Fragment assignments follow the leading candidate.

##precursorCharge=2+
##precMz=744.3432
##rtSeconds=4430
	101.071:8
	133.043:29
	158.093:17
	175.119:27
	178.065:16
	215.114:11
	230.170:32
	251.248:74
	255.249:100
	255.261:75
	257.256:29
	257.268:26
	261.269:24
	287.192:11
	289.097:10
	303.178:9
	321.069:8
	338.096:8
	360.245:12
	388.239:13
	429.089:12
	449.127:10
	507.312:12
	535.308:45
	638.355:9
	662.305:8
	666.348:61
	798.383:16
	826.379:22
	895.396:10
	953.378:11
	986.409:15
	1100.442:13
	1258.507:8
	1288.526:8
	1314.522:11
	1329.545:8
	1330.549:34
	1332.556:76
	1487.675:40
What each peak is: y(1)+ (175.119), y(3)+ (303.178), y(6)+ (662.305), y(8)+ (953.378), y(9)+ (1100.442), b(1)+ (287.192), b(2)+ (388.239), b(3)+ (535.308), b(4)+ (666.348), b(5)+ (826.379), b(6)+ (986.409), y(1)-NH3+ (158.093), y(2)-NH3+ (215.114), a(2)+ (360.245), a(3)+ (507.312), a(4)+ (638.355), a(5)+ (798.383), precursor+ (1487.675), internal C[+57.0215]C[+57.0215]Q (449.127), imm Q (101.071), imm C(cam) (133.043), cleaved tag (230.170)
Proposed sequence: [+229.1629]-GTFMC[+57.0215]C[+57.0215]QAAGR
Confidence: 99%
Share of listed intensity explained: 45%; Bonds covered: 8 of 10; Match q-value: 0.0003

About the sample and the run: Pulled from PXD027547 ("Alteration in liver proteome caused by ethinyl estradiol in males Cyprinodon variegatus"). The biological source of the sample is Cyprinodon variegatus. Experimental condition: run type: fraction series; material: liver; sex: male; TMT mix: 5 ethinyl estradiol 100 ng/L pools and 5 solvent control (DMSO) pools; time: 7 days exposure. Proteolysis was carried out with trypsin. The instrument used was LTQ Orbitrap Elite.